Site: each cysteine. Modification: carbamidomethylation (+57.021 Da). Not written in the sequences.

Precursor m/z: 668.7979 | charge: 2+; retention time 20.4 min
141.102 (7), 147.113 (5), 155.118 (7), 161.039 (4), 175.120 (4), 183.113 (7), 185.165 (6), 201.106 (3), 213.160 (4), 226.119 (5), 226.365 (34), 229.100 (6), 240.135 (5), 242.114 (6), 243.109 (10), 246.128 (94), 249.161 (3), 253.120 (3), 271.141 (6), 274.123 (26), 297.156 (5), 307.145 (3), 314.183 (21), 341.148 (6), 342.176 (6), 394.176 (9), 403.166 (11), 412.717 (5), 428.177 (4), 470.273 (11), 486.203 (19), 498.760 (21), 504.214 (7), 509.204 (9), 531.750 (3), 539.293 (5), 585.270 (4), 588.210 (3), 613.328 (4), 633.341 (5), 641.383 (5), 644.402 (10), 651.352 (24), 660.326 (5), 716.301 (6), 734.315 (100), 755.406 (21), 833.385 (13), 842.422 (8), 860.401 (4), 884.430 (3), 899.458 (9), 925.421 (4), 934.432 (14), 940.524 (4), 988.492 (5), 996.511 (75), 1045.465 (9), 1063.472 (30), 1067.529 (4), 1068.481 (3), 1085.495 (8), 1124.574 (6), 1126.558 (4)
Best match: CIETVPQDSCK 0.99
Chemical formula: C53H89N15O21S2
Backbone bonds with an ion: 8 of 10
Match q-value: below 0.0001
Taxon: Homo sapiens
Ions assigned: 734.315 = y6 | 246.128 = a2 | 1063.472 = y9 | 274.123 = b2 | 486.203 = b4-H2O | 934.432 = y8 | 833.385 = y7 | 403.166 = b3 | 394.176 = y3 | 1045.465 = y9-H2O | 509.204 = y4 | 504.214 = b4 | 716.301 = y6-H2O | 341.148 = int(PQD) | 226.119 = int(PQ) | 147.113 = y1 | 585.270 = b5-H2O | 428.177 = int(PQDS) | 588.210 = int(PQDSC) | 307.145 = y2
Likely also present: GGVGAPGSPSTPPTR, charge 2, m/z 669.34; its peaks: 175.120 = y1 | 271.141 = b4 | 342.176 = b5 | 470.273 = y4 | 755.406 = y7 | 899.458 = y9 | 996.511 = y10 | 1124.574 = y12

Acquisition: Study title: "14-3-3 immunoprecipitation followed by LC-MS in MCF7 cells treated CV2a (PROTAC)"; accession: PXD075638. Organism: Homo sapiens. Conditions of this sample: strain: MCF7; material: cells; extract: pan-14-3-3 immunoprecipitation. Peptides were generated by digestion with trypsin. Instrument: Orbitrap Exploris 480, HCD.